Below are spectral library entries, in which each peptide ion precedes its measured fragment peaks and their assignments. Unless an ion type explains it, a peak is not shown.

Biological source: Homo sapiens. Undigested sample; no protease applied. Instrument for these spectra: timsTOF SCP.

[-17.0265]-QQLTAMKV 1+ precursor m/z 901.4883
377.225	13	y3
432.230	9	int(TAMK)
436.220	50	b4-H2O
454.233	15	b4
507.255	100	b5-H2O
525.269	74	b5
549.308	11	y5
656.309	25	b6
P(correct): 0.99

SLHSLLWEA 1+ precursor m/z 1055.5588
314.211	6	int(SLL)
338.187	9	b3
405.181	7	y3
407.205	24	b4-H2O
425.216	55	b4
451.269	23	int(LHSL)
500.284	9	int(SLLW)
510.311	11	a5
520.286	100	b5-H2O
538.301	67	b5
623.384	28	a6
633.372	11	b6-H2O
651.382	100	b6
819.462	24	b7-H2O
837.463	54	b7
855.442	9	y7
938.527	6	a8
966.511	23	b8
1037.548	6	parent-H2O
P(correct): 0.99